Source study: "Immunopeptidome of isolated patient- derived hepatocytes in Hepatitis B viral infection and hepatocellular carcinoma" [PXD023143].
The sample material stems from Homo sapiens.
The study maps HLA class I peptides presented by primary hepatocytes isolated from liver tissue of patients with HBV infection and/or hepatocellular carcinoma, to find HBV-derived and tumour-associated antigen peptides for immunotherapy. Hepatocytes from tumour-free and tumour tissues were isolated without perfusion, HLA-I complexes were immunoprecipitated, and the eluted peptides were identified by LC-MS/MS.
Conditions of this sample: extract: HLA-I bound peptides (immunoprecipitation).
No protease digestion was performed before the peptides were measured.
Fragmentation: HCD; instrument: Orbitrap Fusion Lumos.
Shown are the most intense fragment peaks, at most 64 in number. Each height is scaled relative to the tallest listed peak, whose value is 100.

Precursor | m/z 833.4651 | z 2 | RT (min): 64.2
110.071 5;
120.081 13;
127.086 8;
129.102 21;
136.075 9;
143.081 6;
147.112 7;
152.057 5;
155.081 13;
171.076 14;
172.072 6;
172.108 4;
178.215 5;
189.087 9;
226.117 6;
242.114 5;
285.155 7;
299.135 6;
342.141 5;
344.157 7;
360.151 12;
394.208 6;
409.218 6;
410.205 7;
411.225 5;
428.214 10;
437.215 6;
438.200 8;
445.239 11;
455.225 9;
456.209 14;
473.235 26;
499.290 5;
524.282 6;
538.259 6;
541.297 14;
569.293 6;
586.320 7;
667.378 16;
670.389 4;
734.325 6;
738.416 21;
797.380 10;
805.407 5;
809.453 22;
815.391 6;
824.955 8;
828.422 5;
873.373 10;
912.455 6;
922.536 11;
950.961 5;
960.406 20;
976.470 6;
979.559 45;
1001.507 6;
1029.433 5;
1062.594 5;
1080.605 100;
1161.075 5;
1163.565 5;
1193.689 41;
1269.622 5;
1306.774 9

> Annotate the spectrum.
147.112 (y1 +K), 411.225 (y3 +TY), 667.378 (y6 +GAK), 738.416 (y7 +A), 809.453 (y8 +A), 922.536 (y9 +L), 979.559 (y10 +G), 1080.605 (y11 +T), 1193.689 (y12 +I), 1306.774 (y13 +L), 189.087 (b2 +ST), 360.151 (b4 +GN), 473.235 (b5 +L), 586.320 (b6 +I), 129.102 (y1-H2O), 1062.594 (y11-H2O), 171.076 (b2-H2O), 342.141 (b4-H2O), 455.225 (b5-H2O), 456.209 (b5-NH3), 569.293 (b6-NH3), 445.239 (a5), 824.955 (precursor-NH3^2), 143.081 (internal-AA), 172.072 (internal-GN), 285.155 (internal-GNL), 136.075 (immonium Y)

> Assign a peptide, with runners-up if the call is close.
STGNLITGLAAGAKTYK
Conf.: very high

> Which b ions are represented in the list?
b2, b4, b5 and b6.